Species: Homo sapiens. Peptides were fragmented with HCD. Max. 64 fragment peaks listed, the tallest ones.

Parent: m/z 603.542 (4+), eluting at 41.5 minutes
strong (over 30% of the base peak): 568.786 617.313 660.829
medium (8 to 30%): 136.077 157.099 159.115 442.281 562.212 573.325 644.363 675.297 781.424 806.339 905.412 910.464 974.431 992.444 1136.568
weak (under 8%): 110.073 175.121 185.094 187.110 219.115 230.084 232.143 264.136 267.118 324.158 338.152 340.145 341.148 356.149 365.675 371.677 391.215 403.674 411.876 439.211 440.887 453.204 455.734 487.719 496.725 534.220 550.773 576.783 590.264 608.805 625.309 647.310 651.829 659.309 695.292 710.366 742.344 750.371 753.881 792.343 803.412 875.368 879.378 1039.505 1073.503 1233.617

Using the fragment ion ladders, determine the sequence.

A precursor at m/z 603.542 with charge 4+ means a neutral mass of 2410.139 Da.

For the y series, read from the C-terminus and start from water plus a proton (19.018):
y1 175.121: +156.103 = R
y2 232.143: +57.022 = G
y4 442.281: +210.138 = possibly L/I + P
y5 573.325: +131.044 = M
y6 644.363: +71.038 = A
y7 781.424: +137.061 = H
y8 910.464: +129.040 = E
y9 1039.505: +129.041 = E
y10 1136.568: +97.063 = P
y11 1233.617: +97.049 = P
Difference between MH+ and the last y ion: 1177.53 = residues not identified by this step

b series | from N-terminus | start H+ (1.007):
b ion 562.212: +561.205 = residues not identified by this step
b ion 675.297: +113.085 = L/I
b ion 806.339: +131.042 = M
b ion 905.412: +99.073 = V
b ion 992.444: +87.032 = S

From b 992.444, y 1233.617 and the neutral mass: 186.09 = possibly W, or S + V

So far the sequence reads [gap 561.205]LMVS[gap 186.09]PPEEHAM[gap 210.138]GR, with masses in place of the unread parts. Any L could be I.

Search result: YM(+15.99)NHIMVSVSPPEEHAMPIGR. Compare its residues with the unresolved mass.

YM(+15.99)NH accounts for the 561.205 gap (calc. 561.201).
VS accounts for the 186.09 gap (calc. 186.100).
PI accounts for the 210.138 gap (calc. 210.137).
Calculated mass 2410.123 Da; observed 2410.139 Da.

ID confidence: 98%
Fragment assignments:
- imm H, 110.073
- imm Y, 136.077
- int(SP-CO), 157.099
- int(VS-CO), 159.115
- y1, 175.121
- int(SP), 185.094
- int(VS), 187.110
- y2, 232.143
- int(PPE), 324.158
- b5++, 338.152
- int(HAM), 340.145
- int(PEE), 356.149
- y7++, 391.215
- b6++, 403.674
- y11+++, 411.876
- y12+++, 440.887
- y4, 442.281
- b7++, 453.204
- y8++, 455.734
- b8-H2O++, 487.719
- b8++, 496.725
- a4, 534.220
- b4, 562.212
- y10++, 568.786
- y5, 573.325
- int(PPEEH), 590.264
- y11-NH3++, 608.805
- y11++, 617.313
- y6, 644.363
- y12-H2O++, 651.829
- y12++, 660.829
- b5, 675.297
- int(PEEHAM), 695.292
- y13++, 710.366
- b13-H2O++, 742.344
- y14++, 753.881
- y7, 781.424
- y15++, 803.412
- b6, 806.339
- b7, 905.412
- y8, 910.464
- b8-H2O, 974.431
- b8, 992.444
- y9, 1039.505
- b9-H2O, 1073.503
- y10, 1136.568
- y11, 1233.617